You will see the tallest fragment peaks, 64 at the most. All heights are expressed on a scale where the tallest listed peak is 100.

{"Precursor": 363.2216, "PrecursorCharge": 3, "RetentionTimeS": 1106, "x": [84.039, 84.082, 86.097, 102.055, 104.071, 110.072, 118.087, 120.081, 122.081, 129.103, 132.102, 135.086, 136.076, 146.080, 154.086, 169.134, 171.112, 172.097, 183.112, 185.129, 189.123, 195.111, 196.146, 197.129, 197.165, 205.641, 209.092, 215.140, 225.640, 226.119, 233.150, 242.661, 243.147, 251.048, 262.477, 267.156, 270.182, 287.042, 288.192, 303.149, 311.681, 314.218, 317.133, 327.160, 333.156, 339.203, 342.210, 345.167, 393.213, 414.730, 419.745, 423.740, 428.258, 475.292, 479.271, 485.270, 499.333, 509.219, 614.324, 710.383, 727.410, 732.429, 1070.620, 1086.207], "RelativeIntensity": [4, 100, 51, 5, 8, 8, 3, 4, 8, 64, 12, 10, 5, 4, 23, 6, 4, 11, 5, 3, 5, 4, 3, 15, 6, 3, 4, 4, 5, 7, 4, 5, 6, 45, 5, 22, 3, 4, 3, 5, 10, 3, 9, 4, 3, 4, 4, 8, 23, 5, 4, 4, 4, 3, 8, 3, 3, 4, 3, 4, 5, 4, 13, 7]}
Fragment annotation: 132.10 = y1, 233.15 = y2, 475.29 = y4, 732.43 = y6, 423.74 = y7^2, 727.41 = b6, 428.26 = b7^2, 215.14 = y2-H2O, 414.73 = y7-H2O^2, 339.20 = b3-NH3, 710.38 = b6-NH3, 419.75 = b7-NH3^2, 84.08 = imm(K-NH3), 86.10 = imm(L/I), 102.06 = imm(E)
Rank 1: KLNKENKTL - 99%
PTMs: none; Molecular formula: C47H86N14O15; Theoretical neutral mass: 1086.6397 Da; Precursor mass error: +3.0 ppm; Share of listed intensity explained: 34%; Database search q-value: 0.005; Source protein: Shootin-1 (SHTN1, A0MZ66); Location: 89-97; Species: Homo sapiens; Order not shown by the fragments: K1-L2, K4-E5

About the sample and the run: The sample derives from Homo sapiens. Sample conditions: extract: MHC class I immunoprecipitated peptides. Was there a digestion step? No, the peptides were measured without protease treatment. The mass spectrometer used for acquisition was orbitrap.